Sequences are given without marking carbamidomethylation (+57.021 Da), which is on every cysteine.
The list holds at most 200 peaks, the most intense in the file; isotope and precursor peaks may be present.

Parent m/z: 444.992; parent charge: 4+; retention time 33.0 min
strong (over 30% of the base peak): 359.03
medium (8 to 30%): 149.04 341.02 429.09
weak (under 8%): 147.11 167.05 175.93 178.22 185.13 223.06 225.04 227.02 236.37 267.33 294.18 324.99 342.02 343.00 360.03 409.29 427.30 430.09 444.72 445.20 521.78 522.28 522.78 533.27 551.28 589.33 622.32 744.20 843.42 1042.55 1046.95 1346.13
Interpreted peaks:
y1: 147.11
y2: 294.18
b11^2+: 521.78
b11^2+ iso1: 522.28
b11^2+ iso2: 522.78
y4-H2O: 533.27
y4: 551.28
y5: 622.32
b11: 1042.55
Putative IDs:
* AKADKATAVADIAEQFK - 0.60

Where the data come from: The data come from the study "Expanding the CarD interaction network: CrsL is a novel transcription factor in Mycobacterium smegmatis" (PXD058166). The specimen is from Mycolicibacterium smegmatis. The proteins were cleaved with trypsin. Spectra from Orbitrap Fusion Lumos, fragmentation method HCD.